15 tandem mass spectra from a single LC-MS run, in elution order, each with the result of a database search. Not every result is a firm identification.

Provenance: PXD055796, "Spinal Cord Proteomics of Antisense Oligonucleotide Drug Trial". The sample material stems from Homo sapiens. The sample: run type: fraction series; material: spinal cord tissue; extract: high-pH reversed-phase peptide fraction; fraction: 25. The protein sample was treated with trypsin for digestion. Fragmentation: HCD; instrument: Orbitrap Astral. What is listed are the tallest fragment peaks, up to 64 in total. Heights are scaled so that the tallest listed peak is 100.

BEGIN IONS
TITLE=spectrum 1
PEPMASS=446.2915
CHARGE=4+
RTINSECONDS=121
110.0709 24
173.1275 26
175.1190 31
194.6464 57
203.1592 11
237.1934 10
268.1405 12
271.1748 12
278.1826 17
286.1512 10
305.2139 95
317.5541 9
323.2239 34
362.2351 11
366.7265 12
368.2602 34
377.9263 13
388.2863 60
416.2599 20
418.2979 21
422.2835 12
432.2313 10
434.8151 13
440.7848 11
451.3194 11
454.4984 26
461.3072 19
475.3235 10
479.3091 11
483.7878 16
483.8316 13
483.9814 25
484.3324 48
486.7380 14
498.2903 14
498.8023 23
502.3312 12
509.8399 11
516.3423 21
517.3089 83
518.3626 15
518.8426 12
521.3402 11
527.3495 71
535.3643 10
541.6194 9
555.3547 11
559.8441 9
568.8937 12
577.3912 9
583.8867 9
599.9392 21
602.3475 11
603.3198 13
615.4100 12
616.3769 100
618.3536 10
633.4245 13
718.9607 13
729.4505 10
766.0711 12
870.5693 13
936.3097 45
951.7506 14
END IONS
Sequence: K(+304.21)TK(+304.21)SIVTLQR 50%; or (+304.21)-KTK(+304.21)SIVTLQR 45%
The fragments leave the site open.
Explained peaks (top candidate): 616.38 y5 | 305.21 whole tag | 517.31 y4 | 527.35 b4 2+ | 175.12 y1 | 516.34 b2-H2O | 416.26 y3 | 483.83 b3 2+ | 633.42 b6 2+ | 518.84 b4-NH3 2+ | 286.15 y2-NH3 | 729.45 y6 | 475.32 b3-NH3 2+ | 583.89 b5 2+

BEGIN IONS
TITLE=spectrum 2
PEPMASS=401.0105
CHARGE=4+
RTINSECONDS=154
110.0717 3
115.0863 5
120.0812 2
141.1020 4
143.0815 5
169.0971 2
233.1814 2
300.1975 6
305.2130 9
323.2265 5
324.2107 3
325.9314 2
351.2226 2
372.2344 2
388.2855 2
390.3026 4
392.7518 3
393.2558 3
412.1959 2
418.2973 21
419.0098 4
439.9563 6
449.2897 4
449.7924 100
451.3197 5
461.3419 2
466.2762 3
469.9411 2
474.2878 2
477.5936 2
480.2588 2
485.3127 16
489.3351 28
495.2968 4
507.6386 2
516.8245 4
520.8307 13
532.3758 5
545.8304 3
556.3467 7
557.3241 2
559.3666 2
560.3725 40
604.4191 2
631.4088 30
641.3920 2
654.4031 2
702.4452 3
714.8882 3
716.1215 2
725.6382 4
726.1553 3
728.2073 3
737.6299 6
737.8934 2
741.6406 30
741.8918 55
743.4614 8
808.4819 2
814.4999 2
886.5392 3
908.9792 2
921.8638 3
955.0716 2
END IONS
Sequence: (+304.21)-LAAAAPPPRK(+304.21) as its M+1 isotope 99%
Explained peaks: 449.79 y5 2+ | 560.37 b3 | 631.41 b4 | 489.34 b2 | 418.30 b1 | 485.31 y6 2+ | 520.83 y7 2+ | 305.21 whole tag | 556.35 y8 2+ | 300.20 y5 3+ | 115.09 int AA-CO | 451.32 y1 | 532.38 a3 | 143.08 int AA | 390.30 a1 | 141.10 int AP-CO | 393.26 y4-NH3 2+ 13C | 392.75 y4-NH3 2+ | 702.45 b5 | 169.10 int AP | 461.34 a2

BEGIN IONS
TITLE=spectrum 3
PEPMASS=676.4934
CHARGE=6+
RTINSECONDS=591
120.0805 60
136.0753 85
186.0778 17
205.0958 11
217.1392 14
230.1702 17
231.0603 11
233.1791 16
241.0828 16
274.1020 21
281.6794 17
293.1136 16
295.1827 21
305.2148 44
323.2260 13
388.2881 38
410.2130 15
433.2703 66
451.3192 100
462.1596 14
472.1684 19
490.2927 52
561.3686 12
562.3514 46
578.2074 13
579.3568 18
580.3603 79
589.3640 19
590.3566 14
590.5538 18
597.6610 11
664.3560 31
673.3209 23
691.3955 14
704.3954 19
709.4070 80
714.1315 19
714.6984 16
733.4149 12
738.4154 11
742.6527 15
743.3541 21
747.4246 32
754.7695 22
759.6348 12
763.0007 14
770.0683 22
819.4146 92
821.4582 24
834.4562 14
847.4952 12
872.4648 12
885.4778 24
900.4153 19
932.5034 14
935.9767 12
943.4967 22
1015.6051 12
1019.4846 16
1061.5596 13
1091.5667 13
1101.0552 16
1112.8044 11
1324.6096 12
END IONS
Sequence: (+304.21)-QGVDDIEK(+304.21)FEDEGAGFEESSETGDYEEK(+304.21) as its M+2 isotope 90%
Explained peaks: 451.32 y1 | 819.41 b5 | 136.08 Imm-Y | 709.41 y3 | 580.36 y2 | 433.27 b1 | 120.08 Imm-F | 490.29 b2 | 562.35 y2-H2O | 305.21 whole tag | 747.42 b8 2+ | 885.48 b10 2+ | 673.32 precursor-NH3 6+ | 274.10 int TGD | 704.40 b4 | 589.36 b3 | 281.68 y2-H2O 2+ | 293.11 int YE | 691.40 y3-H2O | 932.50 b6 | 561.37 a3 | 872.46 y4 | 205.10 int GF | 738.42 b8-H2O 2+ | 231.06 int DD

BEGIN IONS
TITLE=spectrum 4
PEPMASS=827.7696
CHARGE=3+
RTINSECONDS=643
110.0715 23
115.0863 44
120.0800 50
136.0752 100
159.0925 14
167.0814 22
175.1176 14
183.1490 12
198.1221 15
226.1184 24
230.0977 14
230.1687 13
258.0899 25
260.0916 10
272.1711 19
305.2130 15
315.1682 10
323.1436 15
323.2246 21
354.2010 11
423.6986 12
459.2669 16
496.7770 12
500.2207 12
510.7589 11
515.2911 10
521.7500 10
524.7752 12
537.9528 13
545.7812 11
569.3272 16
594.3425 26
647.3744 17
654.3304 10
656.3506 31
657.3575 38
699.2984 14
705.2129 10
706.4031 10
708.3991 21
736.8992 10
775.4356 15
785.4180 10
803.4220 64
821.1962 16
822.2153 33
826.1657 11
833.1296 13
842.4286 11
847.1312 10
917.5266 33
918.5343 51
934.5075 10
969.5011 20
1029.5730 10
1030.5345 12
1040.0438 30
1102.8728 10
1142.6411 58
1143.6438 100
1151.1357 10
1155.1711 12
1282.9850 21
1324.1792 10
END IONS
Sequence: (+304.21)-TYSFPC(+57.02)YLPQPLINHAPR as its M+3 isotope 70%; or other 30%
Explained peaks: 136.08 Imm-Y | 1143.64 y10 13C | 803.42 b4 | 1142.64 y10 | 918.53 y8 13C | 120.08 Imm-F | 657.36 b3 13C | 917.53 y8 | 656.35 b3 | 110.07 Imm-H | 272.17 y2 | 459.27 y8 2+ | 569.33 b2 | 323.14 int NHA | 305.21 whole tag | 175.12 y1 | 354.20 y6 2+ | 785.42 b4-H2O

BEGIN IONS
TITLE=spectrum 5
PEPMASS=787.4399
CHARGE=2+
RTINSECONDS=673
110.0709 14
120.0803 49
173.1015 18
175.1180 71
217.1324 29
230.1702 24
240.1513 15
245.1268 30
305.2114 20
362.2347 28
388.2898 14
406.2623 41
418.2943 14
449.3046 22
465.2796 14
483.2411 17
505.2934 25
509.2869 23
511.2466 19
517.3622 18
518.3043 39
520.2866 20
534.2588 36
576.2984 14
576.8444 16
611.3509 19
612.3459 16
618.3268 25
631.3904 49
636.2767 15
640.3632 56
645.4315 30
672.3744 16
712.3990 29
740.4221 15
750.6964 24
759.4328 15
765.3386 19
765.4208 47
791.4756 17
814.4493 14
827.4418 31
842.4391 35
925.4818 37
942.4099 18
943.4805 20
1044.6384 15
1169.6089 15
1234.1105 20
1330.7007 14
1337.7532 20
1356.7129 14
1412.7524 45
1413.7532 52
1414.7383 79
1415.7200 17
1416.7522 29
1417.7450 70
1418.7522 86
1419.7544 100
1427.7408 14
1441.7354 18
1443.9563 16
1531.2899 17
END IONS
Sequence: (+304.21)-TAYAMTIPFVR 99%
Explained peaks: 175.12 y1 | 640.36 b3 | 120.08 Imm-F | 631.39 y5 | 406.26 b1 | 518.30 y4 | 925.48 b6-H2O | 842.44 b5 | 449.30 a2 | 943.48 b6 | 305.21 whole tag | 576.30 y10-NH3 2+

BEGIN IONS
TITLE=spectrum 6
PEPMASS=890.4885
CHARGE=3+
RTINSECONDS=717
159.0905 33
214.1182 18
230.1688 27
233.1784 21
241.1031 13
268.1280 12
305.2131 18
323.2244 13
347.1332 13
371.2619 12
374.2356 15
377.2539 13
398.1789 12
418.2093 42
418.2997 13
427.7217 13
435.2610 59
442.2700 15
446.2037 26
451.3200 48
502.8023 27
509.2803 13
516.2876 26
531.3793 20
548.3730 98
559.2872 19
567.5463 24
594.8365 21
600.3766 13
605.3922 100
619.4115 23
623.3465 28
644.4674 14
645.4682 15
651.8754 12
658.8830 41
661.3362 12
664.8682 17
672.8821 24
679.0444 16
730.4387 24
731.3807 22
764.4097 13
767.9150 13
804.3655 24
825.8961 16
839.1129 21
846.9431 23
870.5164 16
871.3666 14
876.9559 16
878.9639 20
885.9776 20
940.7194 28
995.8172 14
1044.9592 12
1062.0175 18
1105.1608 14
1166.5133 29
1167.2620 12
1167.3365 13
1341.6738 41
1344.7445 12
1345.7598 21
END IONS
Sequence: (+304.21)-HSVLQYVGGVMSVEMQAPK(+304.21) as its M+1 isotope 99%
Explained peaks: 548.37 y2 | 435.26 b5 2+ | 451.32 y1 | 623.35 b9 2+ | 672.88 b10 2+ | 730.44 y4-NH3 | 619.41 y3 | 594.84 b8 2+ | 305.21 whole tag | 214.12 int VGG | 442.27 b1 | 374.24 y4 2+ | 600.38 a3 | 1344.74 b10

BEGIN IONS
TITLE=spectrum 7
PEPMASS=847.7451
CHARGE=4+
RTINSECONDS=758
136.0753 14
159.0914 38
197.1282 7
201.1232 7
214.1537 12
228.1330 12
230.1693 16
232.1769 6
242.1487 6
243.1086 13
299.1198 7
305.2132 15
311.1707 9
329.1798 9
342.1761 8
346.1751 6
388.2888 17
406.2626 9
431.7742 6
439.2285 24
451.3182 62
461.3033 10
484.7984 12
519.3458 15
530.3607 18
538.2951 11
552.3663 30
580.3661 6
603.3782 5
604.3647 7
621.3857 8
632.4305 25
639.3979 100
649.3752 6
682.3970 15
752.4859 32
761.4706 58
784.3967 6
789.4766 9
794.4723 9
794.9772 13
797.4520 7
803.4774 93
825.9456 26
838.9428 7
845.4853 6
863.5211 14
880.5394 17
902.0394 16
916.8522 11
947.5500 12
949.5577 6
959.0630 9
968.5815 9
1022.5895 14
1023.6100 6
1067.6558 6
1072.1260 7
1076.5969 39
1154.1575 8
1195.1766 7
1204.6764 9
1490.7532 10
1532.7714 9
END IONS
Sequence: (+304.21)-TILEWEPK(+304.21)PVNQVYTVQISTK(+304.21) as its M+2 isotope 99%
Explained peaks: 639.40 y3 | 803.48 b8 2+ | 451.32 y1 | 761.47 b4 | 1076.60 b6 | 159.09 Imm-W | 752.49 y4 | 552.37 y2 | 632.43 b3 | 439.23 int PVNQ | 530.36 int PK(+304.21) | 880.54 y5 | 305.21 whole tag | 519.35 b2 | 863.52 y5-NH3 | 136.08 Imm-Y | 1022.59 b12 2+ | 243.11 int NQ | 794.98 b8-H2O 2+ 13C | 228.13 int QV | 214.15 int QI-CO | 947.55 b5 | 538.30 int PVNQV | 311.17 int PVN | 406.26 b1 | 968.58 int PK(+304.21)PVNQ | 329.18 int TVQ | 794.47 b8-H2O 2+ | 342.18 int VNQ | 621.39 y3-H2O | 1195.18 b15-H2O 2+ | 197.13 int PV | 1072.13 b13 2+ | 201.12 int TV | 845.49 int WEPK(+304.21) | 431.77 y5-H2O 2+ | 949.56 b11-H2O 2+ | 242.15 int QI

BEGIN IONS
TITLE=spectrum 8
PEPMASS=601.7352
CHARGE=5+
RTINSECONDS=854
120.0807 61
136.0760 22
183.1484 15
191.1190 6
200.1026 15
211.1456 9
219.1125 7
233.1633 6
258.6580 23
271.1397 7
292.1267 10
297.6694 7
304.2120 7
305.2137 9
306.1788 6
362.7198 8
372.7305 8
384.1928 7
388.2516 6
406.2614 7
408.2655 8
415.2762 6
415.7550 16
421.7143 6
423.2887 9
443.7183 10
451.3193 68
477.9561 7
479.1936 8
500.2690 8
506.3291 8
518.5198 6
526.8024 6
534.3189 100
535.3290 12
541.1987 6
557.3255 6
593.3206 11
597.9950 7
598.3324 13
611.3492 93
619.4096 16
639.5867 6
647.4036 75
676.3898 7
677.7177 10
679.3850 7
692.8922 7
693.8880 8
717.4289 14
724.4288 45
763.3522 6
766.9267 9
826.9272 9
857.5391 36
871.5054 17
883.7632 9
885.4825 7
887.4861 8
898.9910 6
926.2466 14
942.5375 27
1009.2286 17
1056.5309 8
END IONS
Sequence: (+304.21)-TQIPILTYQGGSVEAAQAFLC(+57.02)K(+304.21) as its M+1 isotope 90%
Explained peaks: 534.32 b2 | 611.35 y2 | 647.40 b3 | 451.32 y1 | 120.08 Imm-F | 724.43 y3 | 857.54 b5 | 942.54 y5 | 136.08 Imm-Y | 871.51 y4 | 619.41 a3 | 200.10 int AQ | 183.15 int IP-CO | 292.13 int YQ | 305.21 whole tag | 211.15 int IP | 506.33 a2 | 362.72 y3 2+ | 219.11 int AF | 271.14 int AAQ | 406.26 b1 | 306.18 y2 2+ | 191.12 int AF-CO

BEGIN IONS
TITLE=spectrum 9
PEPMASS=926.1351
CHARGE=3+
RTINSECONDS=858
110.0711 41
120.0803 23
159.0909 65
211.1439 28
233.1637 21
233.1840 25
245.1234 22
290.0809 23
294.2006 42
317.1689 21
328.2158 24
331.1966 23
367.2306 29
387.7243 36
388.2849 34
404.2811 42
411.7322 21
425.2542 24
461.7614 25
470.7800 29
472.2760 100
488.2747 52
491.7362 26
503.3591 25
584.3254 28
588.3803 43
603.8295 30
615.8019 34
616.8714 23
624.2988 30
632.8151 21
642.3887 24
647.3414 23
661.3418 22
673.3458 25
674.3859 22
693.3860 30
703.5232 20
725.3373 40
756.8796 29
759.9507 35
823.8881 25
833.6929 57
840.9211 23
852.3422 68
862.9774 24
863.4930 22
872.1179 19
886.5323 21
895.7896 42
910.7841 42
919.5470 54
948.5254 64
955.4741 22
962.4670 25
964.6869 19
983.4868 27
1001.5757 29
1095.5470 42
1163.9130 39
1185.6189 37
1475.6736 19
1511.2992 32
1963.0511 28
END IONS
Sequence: (+304.21)-VTMGC(+57.02)EIFSMWQNLGEHK(+304.21) as its M+1 isotope 75%; or other 25%
Explained peaks: 159.09 Imm-W | 588.38 y2 | 404.28 b1 | 1095.55 b7 | 110.07 Imm-H | 387.72 y4 2+ | 693.39 b4 | 1001.58 y6 | 840.92 y11 2+ | 120.08 Imm-F

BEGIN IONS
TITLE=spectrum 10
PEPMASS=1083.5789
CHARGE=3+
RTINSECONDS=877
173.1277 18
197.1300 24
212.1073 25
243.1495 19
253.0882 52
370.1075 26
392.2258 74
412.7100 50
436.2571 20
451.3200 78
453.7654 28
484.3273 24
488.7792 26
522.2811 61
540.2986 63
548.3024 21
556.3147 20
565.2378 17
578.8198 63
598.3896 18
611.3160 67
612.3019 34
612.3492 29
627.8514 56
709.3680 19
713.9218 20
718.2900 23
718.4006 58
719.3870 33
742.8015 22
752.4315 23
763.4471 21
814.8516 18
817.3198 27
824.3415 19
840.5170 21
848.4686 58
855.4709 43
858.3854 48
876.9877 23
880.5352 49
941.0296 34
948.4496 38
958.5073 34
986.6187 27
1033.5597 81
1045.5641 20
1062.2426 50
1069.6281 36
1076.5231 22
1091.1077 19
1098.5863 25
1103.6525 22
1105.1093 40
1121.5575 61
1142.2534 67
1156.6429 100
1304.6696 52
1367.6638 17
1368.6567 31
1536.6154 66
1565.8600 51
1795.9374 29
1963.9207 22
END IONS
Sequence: (+304.21)-NHVQPYIPSILEALM(+15.99)VPTSQGFTEVR as its M+2 isotope 85%; or other 15%
Explained peaks: 1156.64 b7 | 392.23 b4 2+ | 578.82 b7 2+ | 540.30 int PSILE | 1121.56 y10 | 522.28 b6 2+ | 848.47 b12 2+ | 718.40 b10-H2O 2+ | 1368.66 y12 13C | 556.31 b2 | 1367.66 y12

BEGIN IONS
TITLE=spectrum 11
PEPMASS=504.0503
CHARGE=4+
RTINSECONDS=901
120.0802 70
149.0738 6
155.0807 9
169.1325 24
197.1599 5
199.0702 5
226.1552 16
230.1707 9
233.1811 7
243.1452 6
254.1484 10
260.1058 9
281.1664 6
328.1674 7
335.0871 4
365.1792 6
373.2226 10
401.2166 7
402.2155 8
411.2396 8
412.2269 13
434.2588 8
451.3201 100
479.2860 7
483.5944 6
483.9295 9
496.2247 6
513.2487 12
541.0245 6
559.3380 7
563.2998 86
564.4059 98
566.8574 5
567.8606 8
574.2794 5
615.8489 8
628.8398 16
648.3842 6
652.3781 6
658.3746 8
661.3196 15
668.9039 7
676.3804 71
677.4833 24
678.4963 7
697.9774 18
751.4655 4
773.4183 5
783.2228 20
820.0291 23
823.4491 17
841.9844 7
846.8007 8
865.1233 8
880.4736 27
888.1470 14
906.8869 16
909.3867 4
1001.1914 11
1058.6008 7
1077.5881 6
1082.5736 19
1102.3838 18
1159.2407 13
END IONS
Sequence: (+304.21)-EEIFGPVMQILK(+304.21) as its M+1 isotope 99%
Explained peaks: 451.32 y1 | 564.41 y2 | 563.30 b2 | 676.38 b3 | 120.08 Imm-F | 880.47 b5 | 677.48 y3 | 823.45 b4 | 254.15 int GPV | 155.08 int GP | 260.11 int MQ | 658.37 b3-H2O | 434.26 b1 | 328.17 int PVM | 1058.60 b7-H2O | 668.90 y9 2+ | 401.22 int FGPV | 648.38 a3 | 566.86 y7 2+

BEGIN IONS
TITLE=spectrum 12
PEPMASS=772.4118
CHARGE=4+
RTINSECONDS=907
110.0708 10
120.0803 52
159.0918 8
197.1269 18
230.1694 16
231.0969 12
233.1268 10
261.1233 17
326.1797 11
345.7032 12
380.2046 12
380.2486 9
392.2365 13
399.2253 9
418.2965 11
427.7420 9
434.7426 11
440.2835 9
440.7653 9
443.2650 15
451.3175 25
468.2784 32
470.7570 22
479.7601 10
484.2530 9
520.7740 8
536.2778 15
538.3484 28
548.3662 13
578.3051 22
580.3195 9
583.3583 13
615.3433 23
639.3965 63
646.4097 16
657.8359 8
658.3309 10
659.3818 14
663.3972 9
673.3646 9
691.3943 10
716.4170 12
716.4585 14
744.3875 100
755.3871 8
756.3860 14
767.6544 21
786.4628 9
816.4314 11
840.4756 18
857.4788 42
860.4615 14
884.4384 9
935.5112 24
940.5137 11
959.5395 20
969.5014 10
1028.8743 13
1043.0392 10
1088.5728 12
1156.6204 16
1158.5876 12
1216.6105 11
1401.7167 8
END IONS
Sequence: (+304.21)-YFEITEEPPYIHFLNTFTSK(+304.21) as its M+2 isotope 90%
Explained peaks: 744.39 b3 | 639.40 y3 | 120.08 Imm-F | 857.48 b4 | 468.28 b1 | 538.35 y2 | 451.32 y1 | 615.34 b2 | 767.65 precursor-NH3 4+ | 261.12 int PY | 756.39 int PPYIHF 13C | 1028.87 precursor 3+ | 231.10 int TE | 940.51 b5-H2O | 1216.61 b7 | 233.13 int PY-CO | 110.07 Imm-H | 658.33 int PYIHF | 786.46 y4 | 440.28 a1 | 755.39 int PPYIHF

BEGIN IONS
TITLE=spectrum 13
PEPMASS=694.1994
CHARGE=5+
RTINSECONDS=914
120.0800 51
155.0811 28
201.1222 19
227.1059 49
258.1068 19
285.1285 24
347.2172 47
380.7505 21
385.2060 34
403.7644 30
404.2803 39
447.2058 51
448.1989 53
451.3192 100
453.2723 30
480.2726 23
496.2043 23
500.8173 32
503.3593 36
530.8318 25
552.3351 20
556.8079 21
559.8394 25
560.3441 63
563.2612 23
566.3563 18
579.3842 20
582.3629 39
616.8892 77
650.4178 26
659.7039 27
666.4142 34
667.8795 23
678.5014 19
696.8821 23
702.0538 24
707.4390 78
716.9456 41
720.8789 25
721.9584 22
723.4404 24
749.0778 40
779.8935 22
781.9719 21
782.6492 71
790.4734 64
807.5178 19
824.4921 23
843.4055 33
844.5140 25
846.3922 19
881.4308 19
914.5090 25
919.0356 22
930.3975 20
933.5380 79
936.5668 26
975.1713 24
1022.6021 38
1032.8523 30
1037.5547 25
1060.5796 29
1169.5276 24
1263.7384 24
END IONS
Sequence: (+304.21)-VVFGPELVSLGPEEQFTVLSLSAGRPK(+304.21) as its M+2 isotope 99%
Explained peaks: 451.32 y1 | 933.54 b6 | 707.44 b4 | 616.89 y9 2+ | 790.47 y12 2+ | 560.34 y8 2+ | 120.08 Imm-F | 716.95 y11 2+ | 404.28 b1 | 503.36 b2 | 666.41 y10 2+ | 1060.58 y17 2+ | 650.42 b3 | 919.04 y14 2+ | 781.97 y12-NH3 2+

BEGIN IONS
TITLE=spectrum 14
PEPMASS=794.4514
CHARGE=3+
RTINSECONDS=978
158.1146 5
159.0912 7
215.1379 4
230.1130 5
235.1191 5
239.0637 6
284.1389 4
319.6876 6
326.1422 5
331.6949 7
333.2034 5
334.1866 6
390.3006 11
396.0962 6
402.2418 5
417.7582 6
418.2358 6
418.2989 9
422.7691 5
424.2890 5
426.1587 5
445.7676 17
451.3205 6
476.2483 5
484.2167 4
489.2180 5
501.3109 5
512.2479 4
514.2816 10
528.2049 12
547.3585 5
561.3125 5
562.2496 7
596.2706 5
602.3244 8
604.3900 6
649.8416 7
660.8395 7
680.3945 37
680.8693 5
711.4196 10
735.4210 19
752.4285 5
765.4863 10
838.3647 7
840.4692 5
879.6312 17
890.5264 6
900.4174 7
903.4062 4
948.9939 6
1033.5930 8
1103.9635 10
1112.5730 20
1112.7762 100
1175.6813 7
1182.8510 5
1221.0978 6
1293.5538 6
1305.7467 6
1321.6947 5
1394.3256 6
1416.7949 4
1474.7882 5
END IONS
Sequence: (+304.21)-FLDLPWEDVLLPHVLNR as its M+1 isotope 90%
Explained peaks: 680.39 b3 | 735.42 y6 | 159.09 Imm-W | 1175.68 y10 | 319.69 y5 2+ | 890.53 b5 | 501.31 y4 | 424.29 a1 | 402.24 y3

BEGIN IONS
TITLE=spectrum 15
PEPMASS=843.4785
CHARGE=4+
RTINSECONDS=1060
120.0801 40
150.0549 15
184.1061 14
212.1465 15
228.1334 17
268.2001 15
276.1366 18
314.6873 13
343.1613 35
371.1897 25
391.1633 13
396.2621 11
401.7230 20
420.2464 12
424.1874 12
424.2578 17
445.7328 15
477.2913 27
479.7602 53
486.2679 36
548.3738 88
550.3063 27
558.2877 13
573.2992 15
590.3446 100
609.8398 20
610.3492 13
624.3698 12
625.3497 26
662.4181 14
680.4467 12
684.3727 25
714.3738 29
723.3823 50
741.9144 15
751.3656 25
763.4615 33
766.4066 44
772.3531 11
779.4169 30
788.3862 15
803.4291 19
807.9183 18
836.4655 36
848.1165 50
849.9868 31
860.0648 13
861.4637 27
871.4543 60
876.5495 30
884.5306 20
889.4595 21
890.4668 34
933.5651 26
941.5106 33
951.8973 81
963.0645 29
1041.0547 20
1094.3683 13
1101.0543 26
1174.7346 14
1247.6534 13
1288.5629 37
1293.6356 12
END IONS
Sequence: (+304.21)-GIDPDSPLFQAILDNPVVQLGLTNPK(+304.21) as its M+1 isotope 90%
Explained peaks: 590.34 b3 | 548.37 y2 | 871.45 b6-H2O | 120.08 Imm-F | 486.27 int PLFQ | 343.16 int LDN | 890.47 b6 13C | 763.46 y4 | 849.99 y13 2+ | 876.55 y5 | 963.06 y15 2+ | 861.46 a6 | 933.57 y6 | 889.46 b6 | 424.26 int PVVQ | 662.42 y3